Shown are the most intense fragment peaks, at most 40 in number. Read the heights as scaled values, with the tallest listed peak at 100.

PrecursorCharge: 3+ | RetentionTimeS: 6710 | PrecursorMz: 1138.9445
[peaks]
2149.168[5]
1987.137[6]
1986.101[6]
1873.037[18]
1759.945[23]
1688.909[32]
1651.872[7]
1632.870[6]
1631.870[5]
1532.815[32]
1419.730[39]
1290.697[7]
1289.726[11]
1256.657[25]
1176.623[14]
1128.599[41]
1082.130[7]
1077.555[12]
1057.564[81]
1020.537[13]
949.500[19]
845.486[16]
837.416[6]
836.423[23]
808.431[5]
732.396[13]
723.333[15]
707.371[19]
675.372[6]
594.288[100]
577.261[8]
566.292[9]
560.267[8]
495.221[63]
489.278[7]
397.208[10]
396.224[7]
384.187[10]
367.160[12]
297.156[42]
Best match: [-17.0265]-QSPAQVIPLADYYIIAGVIYQAPDLGSVINSR
Reliability: near certain, 99%
Elemental formula: C157H244N38O47 | Error: +7.2 ppm | Matched intensity: 84% | Taxon: Homo sapiens | Order taken from the database: Q1-A4, P8-Y12, P23-D24, S27-V28, I29-R32
Fragment assignments: internal PAQ = 297.16, b4 = 367.16, internal SPAQ = 384.19, internal PAQV = 396.22, internal PLAD = 397.21, y4 = 489.28, b5 = 495.22, internal PLADY = 560.27, a6 = 566.29, b6-NH3 = 577.26, b6 = 594.29, y6 = 675.37, b7 = 707.37, internal PLADYY = 723.33, y7 = 732.40, y8 = 845.49, y10 = 1057.56, y11 = 1128.60, y12 = 1256.66, y13 = 1419.73, y14 = 1532.82, y15 = 1631.87, y15 iso1 = 1632.87, y16 = 1688.91, y17 = 1759.95, y18 = 1873.04, y19 = 1986.10, y20 = 2149.17

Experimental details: Taxon: Homo sapiens. Sample conditions: material: cells; extract: anti-Flag immunoprecipitation. The digestion used trypsin. The mass spectrometer used was Q Exactive HF, with HCD as the fragmentation method.